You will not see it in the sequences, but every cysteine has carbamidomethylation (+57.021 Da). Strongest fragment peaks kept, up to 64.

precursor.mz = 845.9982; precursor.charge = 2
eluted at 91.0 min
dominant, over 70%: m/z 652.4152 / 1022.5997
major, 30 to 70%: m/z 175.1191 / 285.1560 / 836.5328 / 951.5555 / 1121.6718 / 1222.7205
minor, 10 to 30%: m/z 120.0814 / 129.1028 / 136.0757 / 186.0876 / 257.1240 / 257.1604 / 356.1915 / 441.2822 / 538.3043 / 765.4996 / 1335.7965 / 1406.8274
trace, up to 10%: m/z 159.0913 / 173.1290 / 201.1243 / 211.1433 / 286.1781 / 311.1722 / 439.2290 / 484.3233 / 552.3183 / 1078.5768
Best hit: AGGVALTVADALPAPLVR
Reliability: confident, 99%
Modified residues: none; Chemical formula: C76H131N21O22; Matched intensity: 84%; Bonds covered: 12 of 17; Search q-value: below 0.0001; Stretches of unproven order: A1-G3, P13-A14, P15-V17
Peak assignments: y10 1022.5997; y6 652.4152; y12 1222.7205; y11 1121.6718; y8 836.5328; y9 951.5555; b4 285.1560; y1 175.1191; y13 1335.7965; y2-17 257.1604; y7 765.4996; b5 356.1915; y14 1406.8274; b3 186.0876; y4 484.3233; int(TV) 201.1243; int(ALT) 286.1781; int(TV-28) 173.1290; b7-18 552.3183; int(LP) 211.1433

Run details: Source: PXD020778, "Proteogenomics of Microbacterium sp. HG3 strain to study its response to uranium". The origin of the sample is Microbacterium sp. Sample details: strain: HG3. The peptides come from proteins digested with trypsin. Spectra were acquired on Q Exactive HF.